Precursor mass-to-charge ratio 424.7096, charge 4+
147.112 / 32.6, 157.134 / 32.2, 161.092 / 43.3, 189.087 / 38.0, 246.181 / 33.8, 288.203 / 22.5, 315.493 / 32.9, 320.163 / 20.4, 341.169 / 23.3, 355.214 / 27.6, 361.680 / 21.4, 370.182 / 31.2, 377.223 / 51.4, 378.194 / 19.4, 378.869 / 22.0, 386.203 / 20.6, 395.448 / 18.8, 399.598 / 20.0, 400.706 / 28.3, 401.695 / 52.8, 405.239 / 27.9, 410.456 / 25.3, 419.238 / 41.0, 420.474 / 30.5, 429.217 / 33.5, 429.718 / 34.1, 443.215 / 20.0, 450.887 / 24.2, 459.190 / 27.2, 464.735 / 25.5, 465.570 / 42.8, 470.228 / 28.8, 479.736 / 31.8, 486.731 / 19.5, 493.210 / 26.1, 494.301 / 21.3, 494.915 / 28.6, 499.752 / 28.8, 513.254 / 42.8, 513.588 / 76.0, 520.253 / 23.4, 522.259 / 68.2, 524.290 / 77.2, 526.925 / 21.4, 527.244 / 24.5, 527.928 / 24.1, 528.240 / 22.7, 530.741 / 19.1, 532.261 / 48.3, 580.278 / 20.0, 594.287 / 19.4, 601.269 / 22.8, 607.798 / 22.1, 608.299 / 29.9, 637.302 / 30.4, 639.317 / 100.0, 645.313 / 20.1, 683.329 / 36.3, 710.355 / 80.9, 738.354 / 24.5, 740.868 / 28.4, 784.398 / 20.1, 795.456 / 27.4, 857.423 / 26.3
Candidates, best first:
- TSGHVDK[+114.0429]FADFMVK, 99%
Chemical formula: C75H114N20O23S
Calculated monoisotopic mass: 1694.8086 Da
Error: +0.4 ppm
Bonds covered: 10 of 13
Organism: Homo sapiens
Order taken from the database: G3-V5, D6-K7
Peak labels: y1 = 147.11 | a2 = 161.09 | b2 = 189.09 | y2 = 246.18 | y5^2 = 320.16 | y3 = 377.22 | y7^2 = 429.22 | y7^2 M+1 = 429.72 | internal-DFMV = 493.21 | b9-H2O^2 = 520.25 | y4 = 524.29 | y13^3 = 532.26 | y9^2 = 607.80 | y9^2 M+1 = 608.30 | y5 = 639.32 | y6 = 710.36 | y7 = 857.42

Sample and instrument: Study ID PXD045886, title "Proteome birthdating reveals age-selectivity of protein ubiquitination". Source organism: Homo sapiens. Sample details: treatment: vehicle (DMSO). The sample was digested using trypsin. The spectra come from Orbitrap Fusion Lumos, and fragmentation was by HCD.